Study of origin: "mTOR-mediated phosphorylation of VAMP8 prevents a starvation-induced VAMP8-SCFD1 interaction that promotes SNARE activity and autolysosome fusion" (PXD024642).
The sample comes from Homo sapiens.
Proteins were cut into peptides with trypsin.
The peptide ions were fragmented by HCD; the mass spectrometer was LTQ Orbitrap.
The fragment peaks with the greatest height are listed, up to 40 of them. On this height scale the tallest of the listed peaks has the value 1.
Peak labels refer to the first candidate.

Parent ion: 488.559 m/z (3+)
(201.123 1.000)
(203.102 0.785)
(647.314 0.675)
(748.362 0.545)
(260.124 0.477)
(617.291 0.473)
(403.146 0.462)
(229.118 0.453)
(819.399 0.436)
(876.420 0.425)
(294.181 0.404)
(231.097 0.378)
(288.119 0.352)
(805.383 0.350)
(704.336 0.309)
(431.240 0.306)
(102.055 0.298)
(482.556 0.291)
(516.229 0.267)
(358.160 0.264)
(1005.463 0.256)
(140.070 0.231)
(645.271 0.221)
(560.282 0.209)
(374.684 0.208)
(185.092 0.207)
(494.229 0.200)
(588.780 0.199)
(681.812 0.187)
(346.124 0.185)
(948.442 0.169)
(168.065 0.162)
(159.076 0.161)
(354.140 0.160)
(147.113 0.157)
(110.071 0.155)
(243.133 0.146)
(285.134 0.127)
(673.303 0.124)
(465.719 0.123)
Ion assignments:
147.113 y1
294.181 y2
431.240 y3
560.282 y4
647.314 y5
748.362 y6
374.684 y6²⁺
819.399 y7
948.442 y8
617.291 y10²⁺
681.812 y11²⁺
231.097 b2
403.146 b3
516.229 b4
645.271 b5
465.719 y8-H2O²⁺
673.303 y11-NH3²⁺
203.102 a2
482.556 p-H2O³⁺
243.133 LE internal
260.124 ATS internal
285.134 HF internal
354.140 SEH internal
102.055 immonium E
110.071 immonium H
Match: TED[Carbamidomethyl]LEATSEHFK (prob. 40%) / TE[Carbamidomethyl]DLEATSEHFK (prob. 30%) / TEDLE[Carbamidomethyl]ATSEHFK (prob. 5%)
Positional isomers that this scan does not fully resolve.
Neutral mass: 1462.655 Da